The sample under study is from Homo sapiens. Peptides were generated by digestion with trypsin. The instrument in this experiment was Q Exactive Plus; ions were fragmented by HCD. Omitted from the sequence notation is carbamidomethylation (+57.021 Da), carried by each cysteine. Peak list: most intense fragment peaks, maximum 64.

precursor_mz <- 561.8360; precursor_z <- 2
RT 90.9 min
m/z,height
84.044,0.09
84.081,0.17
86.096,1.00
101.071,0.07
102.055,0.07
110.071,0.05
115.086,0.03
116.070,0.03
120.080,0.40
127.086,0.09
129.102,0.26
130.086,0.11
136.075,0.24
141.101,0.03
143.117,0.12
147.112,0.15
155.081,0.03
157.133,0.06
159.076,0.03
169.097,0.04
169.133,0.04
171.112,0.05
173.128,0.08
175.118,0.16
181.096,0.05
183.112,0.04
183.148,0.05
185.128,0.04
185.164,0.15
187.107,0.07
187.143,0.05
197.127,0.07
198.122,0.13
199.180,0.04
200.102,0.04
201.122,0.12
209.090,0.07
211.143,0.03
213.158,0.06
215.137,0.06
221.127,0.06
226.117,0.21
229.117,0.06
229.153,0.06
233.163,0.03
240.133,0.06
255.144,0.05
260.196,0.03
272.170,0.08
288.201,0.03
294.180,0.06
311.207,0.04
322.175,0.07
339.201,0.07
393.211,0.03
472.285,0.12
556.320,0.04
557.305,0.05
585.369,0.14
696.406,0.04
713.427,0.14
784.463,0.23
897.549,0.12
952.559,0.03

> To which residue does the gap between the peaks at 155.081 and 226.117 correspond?
The peaks are 71.036 apart, matching alanine (A) with residue mass 71.037.

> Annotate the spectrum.
y1 175.118, y2 272.170, y4 472.285, y5 585.369, y6 713.427, y7 784.463, y8 897.549, b1 155.081, b2 226.117, b3 339.201, y2-NH3 255.144, y6-NH3 696.406, b2-NH3 209.090, b3-NH3 322.175, b4-NH3 393.211, a1 127.086, a2 198.122, a3 311.207, AL-CO internal 157.133, IS-CO internal 173.128, IS-H2O internal 183.112, LP-CO internal 183.148, AL internal 185.128, AQ internal 200.102, IS internal 201.122, LP internal 211.143, Q-NH3 immonium 84.044, L/I immonium 86.096, Q immonium 101.071

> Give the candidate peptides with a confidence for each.
[+26.0157]-QALAQISLPR (prob. 85%)

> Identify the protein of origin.
Myeloperoxidase (MPO, P05164), residues 692 to 701.

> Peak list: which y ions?
y1, y2, y4, y5, y6, y7 and y8.

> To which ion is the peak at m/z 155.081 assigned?
It is b1 at m/z 155.081: the first residue (Q), charge 1+.

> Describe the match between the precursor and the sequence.
Calculated m/z: 561.8351; error: +1.6 ppm.